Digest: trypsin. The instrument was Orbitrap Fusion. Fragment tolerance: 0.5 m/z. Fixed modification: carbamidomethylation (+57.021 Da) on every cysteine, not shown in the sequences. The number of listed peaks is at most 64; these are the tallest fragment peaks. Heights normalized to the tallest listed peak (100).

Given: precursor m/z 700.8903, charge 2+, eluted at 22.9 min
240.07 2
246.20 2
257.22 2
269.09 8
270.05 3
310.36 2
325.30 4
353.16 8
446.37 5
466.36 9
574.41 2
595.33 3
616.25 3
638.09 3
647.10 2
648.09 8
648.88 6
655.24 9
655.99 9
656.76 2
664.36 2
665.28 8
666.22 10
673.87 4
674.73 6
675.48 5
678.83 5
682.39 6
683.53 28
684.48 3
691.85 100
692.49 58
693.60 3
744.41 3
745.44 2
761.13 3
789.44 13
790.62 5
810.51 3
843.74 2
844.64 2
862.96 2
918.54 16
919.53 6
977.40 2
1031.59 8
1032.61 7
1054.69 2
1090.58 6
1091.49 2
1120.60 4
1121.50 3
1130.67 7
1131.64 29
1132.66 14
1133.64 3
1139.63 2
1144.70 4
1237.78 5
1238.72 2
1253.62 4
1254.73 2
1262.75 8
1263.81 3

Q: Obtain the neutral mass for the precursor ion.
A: Subtract 1.00728 from the m/z and multiply the result by 2: 1399.766 Da.

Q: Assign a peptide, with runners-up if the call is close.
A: QQILENTQTVVK
Match confidence: very strong

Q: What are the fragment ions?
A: precursor-H2O(2+) = 691.85 | y8 = 918.54 | y7 = 789.44 | b4-NH3 = 466.36 | b3-NH3 = 353.16 | y9 = 1031.59 | y8 isotope = 919.53 | y4 = 446.37 | y7 isotope = 790.62 | b11-NH3 = 1237.78 | y10 = 1144.70 | b7-NH3 = 810.51 | b5-NH3 = 595.33 | b2-NH3 = 240.07 | b11-NH3 isotope = 1238.72 | y5 = 574.41 | b2 = 257.22 | y2 = 246.20